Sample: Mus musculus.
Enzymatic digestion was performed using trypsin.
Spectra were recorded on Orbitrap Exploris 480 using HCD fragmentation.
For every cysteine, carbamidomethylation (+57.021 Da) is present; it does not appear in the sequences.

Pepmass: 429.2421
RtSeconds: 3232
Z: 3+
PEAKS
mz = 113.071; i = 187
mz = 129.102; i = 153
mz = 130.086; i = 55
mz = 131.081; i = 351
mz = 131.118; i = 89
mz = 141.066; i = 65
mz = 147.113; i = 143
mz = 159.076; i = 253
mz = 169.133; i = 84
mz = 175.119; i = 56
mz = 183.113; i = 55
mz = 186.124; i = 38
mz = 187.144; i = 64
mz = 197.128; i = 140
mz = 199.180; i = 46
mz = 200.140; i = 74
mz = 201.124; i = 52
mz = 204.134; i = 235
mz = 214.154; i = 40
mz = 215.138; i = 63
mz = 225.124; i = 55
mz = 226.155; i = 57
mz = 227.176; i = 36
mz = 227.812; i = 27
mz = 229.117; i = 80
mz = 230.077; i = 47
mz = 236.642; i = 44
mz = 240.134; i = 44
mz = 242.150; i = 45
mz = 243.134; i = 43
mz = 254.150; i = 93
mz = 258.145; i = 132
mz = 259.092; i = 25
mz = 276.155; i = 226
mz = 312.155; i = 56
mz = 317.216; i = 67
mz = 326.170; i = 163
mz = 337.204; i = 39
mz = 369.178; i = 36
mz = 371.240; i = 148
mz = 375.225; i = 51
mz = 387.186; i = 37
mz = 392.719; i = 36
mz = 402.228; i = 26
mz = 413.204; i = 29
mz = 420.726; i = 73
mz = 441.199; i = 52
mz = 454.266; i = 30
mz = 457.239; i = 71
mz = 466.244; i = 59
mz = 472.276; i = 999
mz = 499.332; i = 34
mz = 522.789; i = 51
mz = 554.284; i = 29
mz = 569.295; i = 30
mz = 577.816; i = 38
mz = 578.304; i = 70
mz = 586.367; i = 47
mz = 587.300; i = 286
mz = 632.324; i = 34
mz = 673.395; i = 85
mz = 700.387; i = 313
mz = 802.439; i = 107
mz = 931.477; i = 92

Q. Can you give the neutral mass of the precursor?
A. Mass (neutral) 1284.704 Da, computed as (m/z − 1.00728) × 3.

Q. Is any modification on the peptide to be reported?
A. No, nothing to report.

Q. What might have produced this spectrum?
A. LQIEESSKPVR (very high, 99%)

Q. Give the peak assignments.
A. y1 at 175.119, y3 at 371.240, y3++ at 186.124, y4 at 499.332, y5 at 586.367, y6 at 673.395, y6++ at 337.204, y7 at 802.439, y8 at 931.477, y8++ at 466.244, y9++ at 522.789, b2 at 242.150, y7-H2O++ at 392.719, y8-H2O++ at 457.239, y10-H2O++ at 577.816, y10-NH3++ at 578.304, b2-NH3 at 225.124, a2 at 214.154

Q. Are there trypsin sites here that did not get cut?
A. No site was missed.